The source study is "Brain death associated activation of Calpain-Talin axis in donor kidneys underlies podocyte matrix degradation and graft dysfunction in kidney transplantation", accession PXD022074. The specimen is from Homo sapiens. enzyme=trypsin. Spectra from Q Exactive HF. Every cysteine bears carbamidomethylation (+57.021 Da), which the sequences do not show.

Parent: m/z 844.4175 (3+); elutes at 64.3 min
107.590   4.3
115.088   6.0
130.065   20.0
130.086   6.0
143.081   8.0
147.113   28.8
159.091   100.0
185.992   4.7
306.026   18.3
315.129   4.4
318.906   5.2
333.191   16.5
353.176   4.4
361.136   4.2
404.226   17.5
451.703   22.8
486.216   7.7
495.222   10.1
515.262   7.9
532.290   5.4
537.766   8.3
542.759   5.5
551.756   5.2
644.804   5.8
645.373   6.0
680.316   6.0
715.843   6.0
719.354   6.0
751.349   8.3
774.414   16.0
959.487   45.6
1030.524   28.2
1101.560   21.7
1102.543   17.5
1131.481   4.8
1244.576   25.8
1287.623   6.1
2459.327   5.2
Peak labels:
m/z 147.11: y1
m/z 333.19: y2
m/z 404.23: y3
m/z 532.29: y4
m/z 645.37: y5
m/z 774.41: y6
m/z 959.49: y8
m/z 1030.52: y9
m/z 1101.56: y10
m/z 1287.62: y11
m/z 143.08: b2
m/z 1131.48: b11
m/z 1244.58: b12
m/z 715.84: b13++
m/z 751.35: b14++
m/z 130.09: y1-NH3
m/z 515.26: y4-NH3
m/z 115.09: a2
m/z 315.13: GQE internal
m/z 159.09: imm. W
Putative peptide: AAPGDRTM[Oxidation]LDSLWAAGQELQAWK (firm)
Modified residues: oxidation on M8; Precursor mass error: +1.3 ppm; Matched intensity: 70%; Cleavages seen: 12 of 22; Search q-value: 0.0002; Neutral mass: 2530.231 Da; Stretches of unproven order: P3-S11, G16-Q17